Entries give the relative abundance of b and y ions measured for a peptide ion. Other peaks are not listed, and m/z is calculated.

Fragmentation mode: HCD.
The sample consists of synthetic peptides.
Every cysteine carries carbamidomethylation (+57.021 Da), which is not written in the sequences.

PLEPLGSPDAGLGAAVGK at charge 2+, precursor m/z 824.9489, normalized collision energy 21
147.1128 11 (y1)
204.1343 20 (y2)
211.1441 27 (b2)
303.2027 7 (y3)
340.1867 100 (b3)
502.2984 8 (y6)
550.3235 14 (b5)
607.3450 14 (b6)
655.3591 74 (y15^2)
694.3770 36 (b7)
719.8804 34 (y16^2)
743.4410 8 (y9)
955.5208 39 (y11)
1042.5527 12 (y12)
1099.5742 28 (y13)
1309.7111 77 (y15)
1346.6951 9 (b15)

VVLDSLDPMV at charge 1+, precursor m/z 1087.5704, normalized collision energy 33
199.1441 100 (b2)
249.1267 24 (y2)
312.2282 21 (b3)
346.1795 78 (y3)
427.2551 21 (b4)
461.2065 23 (y4)
514.2871 23 (b5)
742.3981 13 (b7)

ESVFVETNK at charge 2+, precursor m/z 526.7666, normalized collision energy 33
147.1128 11 (y1)
217.0819 22 (b2)
261.1557 31 (y2)
295.6609 1 (y5^2)
316.1503 7 (b3)
362.2034 51 (y3)
369.1951 4 (y6^2)
418.7292 1 (y7^2)
463.2187 2 (b4)
491.2460 84 (y4)
590.3144 93 (y5)
737.3828 100 (y6)
836.4512 19 (y7)
923.4833 7 (y8)

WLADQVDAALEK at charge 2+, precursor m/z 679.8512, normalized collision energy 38
147.1128 65 (y1)
276.1554 68 (y2)
300.1707 100 (b2)
389.2395 84 (y3)
460.2766 85 (y4)
486.2347 18 (b4)
531.3137 90 (y5)
614.2933 5 (b5)
646.3406 72 (y6)
713.3617 14 (b6)
745.4091 39 (y7)
873.4677 21 (y8)
988.4946 31 (y9)
1059.5317 77 (y10)
1172.6157 17 (y11)

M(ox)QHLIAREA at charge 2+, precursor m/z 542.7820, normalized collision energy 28
219.0975 2 (y2)
276.1013 24 (b2)
375.1987 15 (y3)
405.2350 100 (y7^2)
413.1602 33 (b3)
433.7369 12 (b7^2)
446.2358 48 (y4)
469.2643 3 (y8^2)
498.2582 31 (b8^2)
526.2442 26 (b4)
559.3198 83 (y5)
639.3283 14 (b5)
672.4039 76 (y6)
710.3654 6 (b6)
809.4628 81 (y7)
937.5214 6 (y8)

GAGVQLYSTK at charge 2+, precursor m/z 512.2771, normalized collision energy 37
129.0659 57 (b2)
147.1128 33 (y1)
186.0873 73 (b3)
248.1605 45 (y2)
285.1557 52 (b4)
306.1736 1 (y5^2)
335.1925 100 (y3)
370.2029 2 (y6^2)
413.2143 2 (b5)
419.7371 2 (y7^2)
498.2558 92 (y4)
526.2984 1 (b6)
611.3399 76 (y5)
739.3985 83 (y6)
838.4669 9 (y7)
895.4883 36 (y8)

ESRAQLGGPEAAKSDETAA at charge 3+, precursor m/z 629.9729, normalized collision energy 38
161.0921 52 (y2)
217.0819 2 (b2)
262.1397 4 (y3)
286.6430 3 (b5^2)
371.6957 2 (b7^2)
373.1830 12 (b3)
400.2065 6 (b8^2)
432.2089 2 (y9^2)
444.2201 10 (b4)
448.7329 4 (b9^2)
513.2542 11 (b10^2)
548.7727 7 (b11^2)
572.2787 45 (b5)
602.2780 7 (y13^2)
648.3387 1 (b13^2)
685.3628 31 (b6)
691.8548 7 (b14^2)
721.3363 6 (y7)
742.3842 44 (b7)
749.3682 18 (b15^2)
792.3734 8 (y8)
799.4057 100 (b8)
813.8895 7 (b16^2)
863.4105 7 (y9)
864.4134 4 (b17^2)
896.4584 3 (b9)
992.4531 2 (y10)
1025.5011 28 (b10)
1096.5382 19 (b11)
1167.5753 35 (b12)
1295.6703 4 (b13)

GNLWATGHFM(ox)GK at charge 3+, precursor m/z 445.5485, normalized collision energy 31
147.1128 15 (y1)
172.0717 100 (b2)
204.1343 22 (y2)
285.1557 10 (b3)
318.1521 28 (y5^2)
346.6629 43 (y6^2)
351.1697 18 (y3)
397.1867 59 (y7^2)
432.7053 98 (y8^2)
471.2350 3 (b4)
498.2381 43 (y4)
525.7449 28 (y9^2)
582.2869 10 (y10^2)
635.2970 15 (y5)
692.3185 49 (y6)
793.3661 44 (y7)
864.4033 47 (y8)